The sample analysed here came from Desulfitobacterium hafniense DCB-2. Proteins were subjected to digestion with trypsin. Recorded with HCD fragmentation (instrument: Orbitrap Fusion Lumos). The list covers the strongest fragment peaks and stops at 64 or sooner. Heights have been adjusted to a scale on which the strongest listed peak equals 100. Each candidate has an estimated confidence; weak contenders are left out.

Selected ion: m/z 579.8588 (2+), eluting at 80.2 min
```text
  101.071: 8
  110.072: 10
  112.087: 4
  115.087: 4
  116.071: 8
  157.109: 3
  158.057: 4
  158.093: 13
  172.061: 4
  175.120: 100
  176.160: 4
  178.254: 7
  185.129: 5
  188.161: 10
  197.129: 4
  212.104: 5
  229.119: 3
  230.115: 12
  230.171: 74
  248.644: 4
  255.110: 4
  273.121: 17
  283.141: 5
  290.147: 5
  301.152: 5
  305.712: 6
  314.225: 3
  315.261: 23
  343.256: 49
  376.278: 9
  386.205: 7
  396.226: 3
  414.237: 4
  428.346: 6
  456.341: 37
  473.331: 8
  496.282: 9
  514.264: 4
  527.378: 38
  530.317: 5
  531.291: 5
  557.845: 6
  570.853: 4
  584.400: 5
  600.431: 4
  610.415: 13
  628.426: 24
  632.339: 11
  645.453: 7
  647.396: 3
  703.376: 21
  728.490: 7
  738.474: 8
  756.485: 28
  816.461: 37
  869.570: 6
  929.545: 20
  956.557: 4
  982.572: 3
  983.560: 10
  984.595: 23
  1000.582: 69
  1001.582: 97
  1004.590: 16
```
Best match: (+229.16)-LIATQLDR (99%)
Elemental formula: C48[13C]4H92N13[15N]O15
Monoisotopic mass: 1157.6971 Da
Precursor error: +5.1 ppm
Intensity explained: 64%
Bonds covered: 7 of 7
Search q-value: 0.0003
Fragment ions: 101.071 [imm Q], 112.087 [imm R-NH3], 157.109 [y1-H2O+], 158.093 [y1-NH3+], 175.120 [y1+], 185.129 [internal-IA], 212.104 [internal-TQ-H2O], 229.119 [internal-LD], 230.115 [internal-TQ], 230.171 [tag ion], 273.121 [y2-NH3+], 283.141 [internal-ATQ-H2O], 290.147 [y2+], 301.152 [internal-ATQ], 315.261 [a1+], 343.256 [b1+], 386.205 [y3-NH3+], 414.237 [internal-IATQ], 428.346 [a2+], 456.341 [b2+], 514.264 [y4-NH3+], 527.378 [b3+], 531.291 [y4+], 570.853 [parent-H2O++], 600.431 [a4+], 610.415 [b4-H2O+], 628.426 [b4+], 632.339 [y5+], 703.376 [y6+], 728.490 [a5+], 738.474 [b5-H2O+], 756.485 [b5+], 816.461 [y7+], 869.570 [b6+], 984.595 [b7+]